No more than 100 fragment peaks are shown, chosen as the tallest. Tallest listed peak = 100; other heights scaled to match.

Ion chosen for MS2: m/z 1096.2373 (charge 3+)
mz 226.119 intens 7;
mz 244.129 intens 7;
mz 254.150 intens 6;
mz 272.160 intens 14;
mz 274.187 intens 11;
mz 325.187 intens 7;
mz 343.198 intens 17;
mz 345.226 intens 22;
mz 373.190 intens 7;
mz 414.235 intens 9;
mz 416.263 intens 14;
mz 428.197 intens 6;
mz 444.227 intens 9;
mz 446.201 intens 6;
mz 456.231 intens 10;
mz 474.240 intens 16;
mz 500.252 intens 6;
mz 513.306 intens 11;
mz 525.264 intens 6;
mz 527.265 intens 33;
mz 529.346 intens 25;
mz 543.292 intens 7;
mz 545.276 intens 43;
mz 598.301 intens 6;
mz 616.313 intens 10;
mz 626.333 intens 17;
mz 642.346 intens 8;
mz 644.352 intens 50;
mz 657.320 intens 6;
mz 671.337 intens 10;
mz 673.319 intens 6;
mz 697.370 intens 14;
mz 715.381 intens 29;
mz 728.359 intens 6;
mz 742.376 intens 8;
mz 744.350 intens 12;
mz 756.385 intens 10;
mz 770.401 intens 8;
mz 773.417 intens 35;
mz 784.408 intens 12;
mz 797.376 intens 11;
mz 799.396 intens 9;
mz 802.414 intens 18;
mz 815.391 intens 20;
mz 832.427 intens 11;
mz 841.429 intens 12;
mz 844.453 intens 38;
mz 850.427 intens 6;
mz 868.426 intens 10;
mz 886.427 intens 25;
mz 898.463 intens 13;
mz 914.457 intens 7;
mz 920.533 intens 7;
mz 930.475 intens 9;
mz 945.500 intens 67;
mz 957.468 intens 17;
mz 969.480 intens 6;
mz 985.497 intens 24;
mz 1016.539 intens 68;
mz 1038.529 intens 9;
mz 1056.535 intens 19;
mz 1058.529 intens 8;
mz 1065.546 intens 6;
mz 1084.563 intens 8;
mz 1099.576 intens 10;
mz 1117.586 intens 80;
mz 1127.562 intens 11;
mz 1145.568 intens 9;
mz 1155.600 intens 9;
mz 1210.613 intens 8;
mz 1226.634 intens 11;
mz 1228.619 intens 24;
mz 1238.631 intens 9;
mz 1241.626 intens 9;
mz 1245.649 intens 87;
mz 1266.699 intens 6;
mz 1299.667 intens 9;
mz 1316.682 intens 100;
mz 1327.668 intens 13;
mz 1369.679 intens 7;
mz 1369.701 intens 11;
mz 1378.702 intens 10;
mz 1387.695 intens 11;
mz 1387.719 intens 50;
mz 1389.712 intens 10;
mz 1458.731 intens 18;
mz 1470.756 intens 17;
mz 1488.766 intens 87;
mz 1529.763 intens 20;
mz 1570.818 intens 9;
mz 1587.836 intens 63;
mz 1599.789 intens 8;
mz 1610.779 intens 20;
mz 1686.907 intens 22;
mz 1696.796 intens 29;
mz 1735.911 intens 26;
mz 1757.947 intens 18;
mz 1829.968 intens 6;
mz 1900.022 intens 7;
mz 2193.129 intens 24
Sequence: TAVAMAVASGAQSLEAAAVVTAAQTATAEDLAAVR
Confidence: 0.99
Monoisotopic mass: 3285.6875 Da
Precursor error: +0.8 ppm
Explained intensity: 68%
Protein: Cytidine deaminase (SRIMR7_27515, A0ABY3Z811)
Interpreted peaks:
* 226.12 = int(TAA-H2O)
* 244.13 = int(TAA)
* 254.15 = b3-H2O
* 272.16 = b3
* 274.19 = y2
* 325.19 = b4-H2O
* 343.20 = b4
* 345.23 = y3
* 373.19 = int(AVAM)
* 416.26 = y4
* 456.23 = b5-H2O
* 474.24 = b5
* 527.27 = b6-H2O
* 529.35 = y5
* 545.28 = b6
* 626.33 = b7-H2O
* 697.37 = b8-H2O
* 715.38 = b8
* 756.39 = y7-NH3
* 773.42 = y7
* 784.41 = b9-H2O
* 802.41 = b9
* 841.43 = b10-H2O
* 844.45 = y8
* 930.48 = b11
* 945.50 = y9
* 1016.54 = y10
* 1058.53 = b12
* 1099.58 = y11-H2O
* 1117.59 = y11
* 1127.56 = b13-H2O
* 1145.57 = b13
* 1228.62 = y12-NH3
* 1241.63 = b14-NH3
* 1245.65 = y12
* 1299.67 = y13-NH3
* 1316.68 = y13
* 1369.68 = b15-H2O
* 1369.70 = y14-H2O
* 1387.70 = b15
* 1387.72 = y14
* 1458.73 = b16
* 1470.76 = y15-H2O
* 1488.77 = y15
* 1529.76 = b17
* 1570.82 = y16-NH3
* 1587.84 = y16
* 1686.91 = y17
* 1757.95 = y18

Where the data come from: The sample comes from Streptomyces rimosus subsp. rimosus. Conditions of this sample: material: cells. The proteins were cleaved with trypsin. Mass spectrometer: Q Exactive HF. The software merged each recognised isotope cluster into one peak at charge 1.